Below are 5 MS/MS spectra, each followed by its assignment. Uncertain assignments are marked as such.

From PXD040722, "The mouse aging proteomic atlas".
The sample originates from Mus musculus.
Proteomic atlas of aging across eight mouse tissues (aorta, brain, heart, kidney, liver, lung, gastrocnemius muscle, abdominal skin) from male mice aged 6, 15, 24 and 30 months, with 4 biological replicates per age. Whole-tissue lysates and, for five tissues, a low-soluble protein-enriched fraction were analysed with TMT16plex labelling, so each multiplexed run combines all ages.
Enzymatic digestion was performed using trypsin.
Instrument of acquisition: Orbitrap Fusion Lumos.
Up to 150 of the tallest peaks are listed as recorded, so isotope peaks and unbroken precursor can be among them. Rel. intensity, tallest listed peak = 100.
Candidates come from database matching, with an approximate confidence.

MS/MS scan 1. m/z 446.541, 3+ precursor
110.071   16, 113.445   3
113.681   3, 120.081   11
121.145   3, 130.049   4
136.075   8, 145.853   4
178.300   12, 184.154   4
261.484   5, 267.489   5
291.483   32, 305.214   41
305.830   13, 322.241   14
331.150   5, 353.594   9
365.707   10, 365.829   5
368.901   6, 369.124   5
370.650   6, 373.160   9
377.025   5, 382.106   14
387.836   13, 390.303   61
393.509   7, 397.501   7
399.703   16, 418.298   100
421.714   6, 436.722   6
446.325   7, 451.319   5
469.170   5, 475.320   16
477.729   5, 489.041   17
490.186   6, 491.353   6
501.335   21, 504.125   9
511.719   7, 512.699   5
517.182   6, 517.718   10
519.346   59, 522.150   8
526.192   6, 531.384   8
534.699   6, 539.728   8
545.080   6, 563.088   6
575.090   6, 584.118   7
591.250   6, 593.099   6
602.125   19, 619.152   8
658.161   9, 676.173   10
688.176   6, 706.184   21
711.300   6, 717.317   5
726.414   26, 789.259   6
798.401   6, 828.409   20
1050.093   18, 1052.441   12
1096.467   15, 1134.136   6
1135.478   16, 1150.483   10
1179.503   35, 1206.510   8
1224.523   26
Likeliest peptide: (tmtpro)-ITISDC(mmts)GQL plus a calcium ion in place of two protons (+37.947 Da), site not determined
Chance of being right: 0.40
Lower-ranked matches: other (confidence 0.60)
Ion assignments: {"305.21": "intact tag", "390.30": "a1", "418.30": "b1", "491.35": "a2", "501.34": "b2-18", "519.35": "b2", "602.13": "y5-17", "619.15": "y5", "688.18": "y6-18", "706.18": "y6", "1206.51": "b8"}

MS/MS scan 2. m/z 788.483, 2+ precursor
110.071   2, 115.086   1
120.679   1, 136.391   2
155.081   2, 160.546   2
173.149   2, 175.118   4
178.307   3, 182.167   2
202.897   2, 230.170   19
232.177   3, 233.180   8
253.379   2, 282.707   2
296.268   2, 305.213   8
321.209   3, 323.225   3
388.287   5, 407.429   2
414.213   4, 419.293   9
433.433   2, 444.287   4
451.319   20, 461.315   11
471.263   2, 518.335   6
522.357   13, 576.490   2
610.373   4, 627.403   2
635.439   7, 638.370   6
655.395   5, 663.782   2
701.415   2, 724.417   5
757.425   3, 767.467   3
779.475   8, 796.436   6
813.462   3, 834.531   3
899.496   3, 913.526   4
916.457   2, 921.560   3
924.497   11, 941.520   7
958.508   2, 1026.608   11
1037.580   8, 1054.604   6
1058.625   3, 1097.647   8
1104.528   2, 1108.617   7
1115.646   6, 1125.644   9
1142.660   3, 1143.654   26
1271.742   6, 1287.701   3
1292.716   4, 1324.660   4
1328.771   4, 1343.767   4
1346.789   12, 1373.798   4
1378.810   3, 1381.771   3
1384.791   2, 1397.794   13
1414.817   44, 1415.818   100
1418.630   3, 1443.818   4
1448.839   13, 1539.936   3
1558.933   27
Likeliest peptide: (tmtpro)-RGHSAQIAK(tmtpro)
Chance of being right: 0.99
Ion assignments: {"110.07": "Imm-H", "305.21": "intact tag", "451.32": "y1", "461.32": "b1", "471.26": "b6^2+", "518.34": "b2", "522.36": "y2", "627.40": "a3", "635.44": "y3", "638.37": "b3-17", "655.40": "b3", "724.42": "b4-18", "779.48": "precursor-18^2+", "796.44": "b5-17", "813.46": "b5", "834.53": "y5", "913.53": "a6", "921.56": "y6", "924.50": "b6-17", "941.52": "b6", "1026.61": "a7", "1037.58": "b7-17", "1054.60": "b7", "1058.63": "y7", "1097.65": "a8", "1108.62": "b8-17", "1115.65": "y8", "1125.64": "b8"}

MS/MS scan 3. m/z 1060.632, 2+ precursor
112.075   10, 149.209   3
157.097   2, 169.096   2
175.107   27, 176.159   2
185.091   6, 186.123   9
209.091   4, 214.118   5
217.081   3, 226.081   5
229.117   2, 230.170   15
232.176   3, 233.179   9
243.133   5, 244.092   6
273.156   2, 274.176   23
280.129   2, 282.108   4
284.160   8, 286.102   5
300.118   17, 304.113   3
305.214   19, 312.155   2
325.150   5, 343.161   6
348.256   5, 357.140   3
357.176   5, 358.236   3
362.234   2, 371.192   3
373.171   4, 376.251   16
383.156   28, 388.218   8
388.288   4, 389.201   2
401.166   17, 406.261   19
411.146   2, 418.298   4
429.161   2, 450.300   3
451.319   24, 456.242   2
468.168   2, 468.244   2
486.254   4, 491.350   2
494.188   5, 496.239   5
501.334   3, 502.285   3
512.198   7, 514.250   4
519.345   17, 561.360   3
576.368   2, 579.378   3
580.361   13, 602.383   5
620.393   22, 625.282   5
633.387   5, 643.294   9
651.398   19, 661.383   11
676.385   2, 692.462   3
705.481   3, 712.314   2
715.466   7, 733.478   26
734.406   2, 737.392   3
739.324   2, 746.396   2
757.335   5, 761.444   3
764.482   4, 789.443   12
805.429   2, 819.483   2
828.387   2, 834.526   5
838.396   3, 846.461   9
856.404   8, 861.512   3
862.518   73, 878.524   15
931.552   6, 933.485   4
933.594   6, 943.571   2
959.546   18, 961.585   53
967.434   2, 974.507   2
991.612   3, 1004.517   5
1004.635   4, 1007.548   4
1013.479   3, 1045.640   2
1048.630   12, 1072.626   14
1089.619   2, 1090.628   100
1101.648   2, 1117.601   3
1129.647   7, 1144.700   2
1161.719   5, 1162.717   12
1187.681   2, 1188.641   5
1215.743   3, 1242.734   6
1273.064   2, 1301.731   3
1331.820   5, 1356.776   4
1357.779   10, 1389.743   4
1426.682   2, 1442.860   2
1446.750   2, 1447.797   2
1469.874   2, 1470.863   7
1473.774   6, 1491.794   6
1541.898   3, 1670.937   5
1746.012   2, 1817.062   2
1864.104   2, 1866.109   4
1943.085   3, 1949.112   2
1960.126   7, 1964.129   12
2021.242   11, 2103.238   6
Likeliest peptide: (tmtpro)-AGK(succ)QGLLGINIAEK(tmtpro)
Chance of being right: 0.90
Ion assignments: {"305.21": "intact tag", "348.26": "a1", "376.25": "b1", "451.32": "y1", "580.36": "y2", "633.39": "a3", "651.40": "y3", "661.38": "b3", "761.44": "a4", "764.48": "y4", "789.44": "b4", "846.46": "b5", "878.52": "y5", "931.55": "a6", "959.55": "b6", "991.61": "y6", "1048.63": "y7", "1072.63": "b7", "1129.65": "b8", "1161.72": "y8", "1242.73": "b9", "1331.82": "y10", "1356.78": "b10", "1442.86": "y11-17", "1469.87": "b11"}

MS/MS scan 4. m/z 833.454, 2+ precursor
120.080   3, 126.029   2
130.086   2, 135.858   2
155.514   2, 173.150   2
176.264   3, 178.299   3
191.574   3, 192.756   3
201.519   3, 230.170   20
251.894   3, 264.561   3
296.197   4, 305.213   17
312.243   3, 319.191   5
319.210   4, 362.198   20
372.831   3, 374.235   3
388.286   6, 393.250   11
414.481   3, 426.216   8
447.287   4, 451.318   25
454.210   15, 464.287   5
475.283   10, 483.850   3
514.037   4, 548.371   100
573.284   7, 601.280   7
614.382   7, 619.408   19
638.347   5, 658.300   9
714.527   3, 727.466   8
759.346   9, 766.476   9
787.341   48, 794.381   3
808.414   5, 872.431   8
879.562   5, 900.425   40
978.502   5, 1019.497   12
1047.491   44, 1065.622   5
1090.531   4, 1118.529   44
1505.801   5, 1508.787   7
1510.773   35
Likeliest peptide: [+304.2071]-C[+45.9877]FGELFAPK[+304.2071]
Chance of being right: 0.90
Ion assignments: {"120.08": "Imm-F", "305.21": "intact tag", "426.22": "a1", "451.32": "y1", "454.21": "b1", "548.37": "y2", "573.28": "a2", "601.28": "b2", "619.41": "y3", "658.30": "b3", "759.35": "a4", "766.48": "y4", "787.34": "b4", "872.43": "a5", "879.56": "y5", "900.43": "b5", "1019.50": "a6", "1047.49": "b6", "1065.62": "y7", "1090.53": "a7", "1118.53": "b7"}

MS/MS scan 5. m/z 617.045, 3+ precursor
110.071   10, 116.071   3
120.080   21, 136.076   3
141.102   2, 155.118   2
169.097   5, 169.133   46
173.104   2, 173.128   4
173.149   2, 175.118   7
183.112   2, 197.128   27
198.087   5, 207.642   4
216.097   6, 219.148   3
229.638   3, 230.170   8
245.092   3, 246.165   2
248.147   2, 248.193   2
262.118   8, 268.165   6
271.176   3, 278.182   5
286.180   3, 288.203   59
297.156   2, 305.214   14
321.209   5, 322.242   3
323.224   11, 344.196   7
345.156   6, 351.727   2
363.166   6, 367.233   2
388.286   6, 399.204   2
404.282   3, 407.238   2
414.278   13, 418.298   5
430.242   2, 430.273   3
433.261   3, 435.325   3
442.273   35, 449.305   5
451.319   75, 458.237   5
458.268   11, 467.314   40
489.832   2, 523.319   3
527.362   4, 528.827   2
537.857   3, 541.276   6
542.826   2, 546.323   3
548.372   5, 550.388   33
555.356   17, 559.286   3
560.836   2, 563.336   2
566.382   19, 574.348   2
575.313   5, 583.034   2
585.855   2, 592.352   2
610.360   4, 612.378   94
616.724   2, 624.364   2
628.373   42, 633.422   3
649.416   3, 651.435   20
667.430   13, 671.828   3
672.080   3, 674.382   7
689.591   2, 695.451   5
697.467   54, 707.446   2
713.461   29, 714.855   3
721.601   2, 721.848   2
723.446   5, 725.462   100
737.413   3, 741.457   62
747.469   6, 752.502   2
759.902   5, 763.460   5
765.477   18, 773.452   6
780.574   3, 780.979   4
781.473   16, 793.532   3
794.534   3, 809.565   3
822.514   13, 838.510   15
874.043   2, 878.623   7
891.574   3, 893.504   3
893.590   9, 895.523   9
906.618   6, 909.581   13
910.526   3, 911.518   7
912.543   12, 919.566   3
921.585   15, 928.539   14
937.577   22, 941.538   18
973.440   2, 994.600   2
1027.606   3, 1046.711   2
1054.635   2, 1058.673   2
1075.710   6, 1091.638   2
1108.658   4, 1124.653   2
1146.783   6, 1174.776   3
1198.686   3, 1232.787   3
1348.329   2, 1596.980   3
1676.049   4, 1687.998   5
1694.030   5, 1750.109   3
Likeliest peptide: none found